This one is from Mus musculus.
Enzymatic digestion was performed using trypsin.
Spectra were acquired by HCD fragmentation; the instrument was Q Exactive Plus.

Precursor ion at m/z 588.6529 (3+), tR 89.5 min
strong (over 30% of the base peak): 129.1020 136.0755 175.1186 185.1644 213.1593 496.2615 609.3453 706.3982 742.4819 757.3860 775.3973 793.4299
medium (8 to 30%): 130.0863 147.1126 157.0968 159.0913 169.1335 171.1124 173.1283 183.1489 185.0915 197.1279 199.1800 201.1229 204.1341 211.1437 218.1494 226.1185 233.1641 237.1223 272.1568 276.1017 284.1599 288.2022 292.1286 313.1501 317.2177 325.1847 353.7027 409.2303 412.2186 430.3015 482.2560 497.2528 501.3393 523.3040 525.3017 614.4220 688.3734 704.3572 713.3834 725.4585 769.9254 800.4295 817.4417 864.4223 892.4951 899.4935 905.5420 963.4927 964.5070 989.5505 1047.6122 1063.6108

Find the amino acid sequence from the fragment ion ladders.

Precursor (3+) at m/z 588.6529: neutral mass 1762.937 Da.

y ladder as read from the C-terminus, with water plus a proton (19.018) as the base:
y1 175.1186: +156.1008 = R
y3 409.2303: +234.1117 = a gap consistent with A + Y, or F + S, or H + P
y4 496.2615: +87.0312 = S
y5 609.3453: +113.0838 = L/I
y6 706.3982: +97.0529 = P
y7 793.4299: +87.0317 = S
y8 892.4951: +99.0652 = V
y9 989.5505: +97.0554 = P
Subtract the last y ion from the whole peptide (MH+): 774.39 = a gap of unknown composition

For the b series, read from the N-terminus and start from a proton (1.007):
b2 185.0915: +184.0842 = a gap consistent with P + S
b3 313.1501: +128.0586 = Q
b4 412.2186: +99.0685 = V
b5 525.3017: +113.0831 = L/I
b7 775.3973: +250.0956 = a gap consistent with S + Y

Reading, N- to C-terminus: (184.0842 Da)QVL(250.0956 Da)PVSPLS(234.1117 Da)R (unresolved stretches are given as masses). Mass does not tell L from I, so L stands for either.

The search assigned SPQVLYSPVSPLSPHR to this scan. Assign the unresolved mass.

184.0842: SP, 184.085 by calculation
250.0956: YS, 250.095 by calculation
234.1117: PH, 234.112 by calculation
The whole peptide comes to 1762.937 Da, against 1762.937 measured.

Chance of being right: 0.99
Fragment assignments:
mz,ion
136.0755,Y immonium
157.0968,a2
169.1335,int(PV-CO)
173.1283,int(LS-CO)
175.1186,y1
183.1489,int(PL-CO)
185.0915,b2
185.1644,int(VL-CO)
197.1279,int(PV)
201.1229,int(LS)
211.1437,int(PL)
213.1593,int(VL)
226.1185,int(PQ)
284.1599,int(SPV)
313.1501,b3
325.1847,int(PQV)
353.7027,y6^2+
409.2303,y3
412.2186,b4
496.2615,y4
525.3017,b5
609.3453,y5
706.3982,y6
757.3860,b7-H2O
775.3973,b7
793.4299,y7
892.4951,y8
989.5505,y9